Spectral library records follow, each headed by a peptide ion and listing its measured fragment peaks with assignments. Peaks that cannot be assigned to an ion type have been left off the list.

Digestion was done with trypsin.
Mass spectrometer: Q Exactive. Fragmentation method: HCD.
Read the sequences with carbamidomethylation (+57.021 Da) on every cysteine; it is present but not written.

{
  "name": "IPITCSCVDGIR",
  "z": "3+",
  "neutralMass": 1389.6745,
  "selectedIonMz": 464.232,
  "mass": [112.087,133.043,158.092,175.119,183.149,211.144,271.176,288.202,294.180,312.192,324.227,328.199,345.224,407.265,425.274,442.240,443.225,460.251,472.222,541.313,557.313,559.321,567.297,585.306,654.326,672.341,719.355,806.378,814.361,832.366],
  "intensity": [0.029,0.374,0.090,0.352,0.183,0.150,0.023,0.041,0.048,0.107,0.050,0.027,0.933,0.037,0.093,0.060,0.085,1.000,0.068,0.037,0.035,0.442,0.044,0.142,0.107,0.108,0.053,0.040,0.040,0.075],
  "ion": ["R-NH3 immonium","C(cam) immonium","y1-NH3","y1","a2","b2","y2-NH3","y2","internal PIT-H2O","internal PIT","b3","y3-NH3","y3","b4-H2O","b4","y4-H2O","y4-NH3","y4","internal PITC","y5-H2O","a5","y5","b5-H2O","b5","b6-H2O","b6","y6","y7","b7-H2O","b7"]
}
ID confidence: firm

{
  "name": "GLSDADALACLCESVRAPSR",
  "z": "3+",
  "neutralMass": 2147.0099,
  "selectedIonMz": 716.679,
  "mass": [157.134,159.077,171.113,175.072,175.120,185.129,187.072,201.124,203.067,232.076,240.135,256.093,258.109,258.146,274.102,298.140,300.155,302.099,316.151,345.159,355.163,359.205,371.193,373.135,373.176,386.726,389.132,416.216,426.199,430.242,444.210,531.265,541.226,559.238,569.320,587.806,612.263,630.277,667.821,694.830,703.340,725.355,743.359,750.881,755.423,759.882,772.444,786.389,795.401,843.911,844.404,852.914,884.460,888.433,945.946,980.455,980.959,989.465,1044.494,1157.584,1317.613,1388.644],
  "intensity": [0.028,0.027,0.275,0.037,0.082,0.044,0.058,0.020,0.115,0.035,0.025,0.032,0.042,0.078,0.070,0.022,0.034,0.050,0.020,0.030,0.071,0.091,0.032,0.024,0.035,0.069,0.092,0.059,0.053,0.104,0.056,0.067,0.062,0.023,0.041,0.085,0.047,0.053,0.374,0.022,1.000,0.029,0.023,0.031,0.049,0.617,0.051,0.020,0.776,0.020,0.035,0.639,0.045,0.521,0.299,0.054,0.076,0.583,0.102,0.038,0.050,0.055],
  "ion": ["internal AL-CO","internal DA-CO","b2","internal SD-CO","y1","internal AL","internal DA","internal LS","internal SD","internal AC","b3-H2O","internal SDA-H2O","internal ADA","b3","internal SDA","internal LSD-H2O","internal DAL","internal DAD","internal LSD","internal LAC","b4-H2O","y3","internal ADAL","internal DADA","b4","y7²⁺","internal SDAD","a5","b5-H2O","y4","b5","y9²⁺","b6-H2O","b6","y5-NH3","y10²⁺","b7-H2O","b7","y11²⁺","y12-NH3²⁺","y12²⁺","b8-H2O","b8","y13-H2O²⁺","y7-NH3","y13²⁺","y7","y14-H2O²⁺","y14²⁺","y15-H2O²⁺","y15-NH3²⁺","y15²⁺","y8-NH3","y16²⁺","y17²⁺","y18-H2O²⁺","y18-NH3²⁺","y18²⁺","y9-NH3","y10-NH3","y11-NH3","y12-NH3"]
}
ID confidence: firm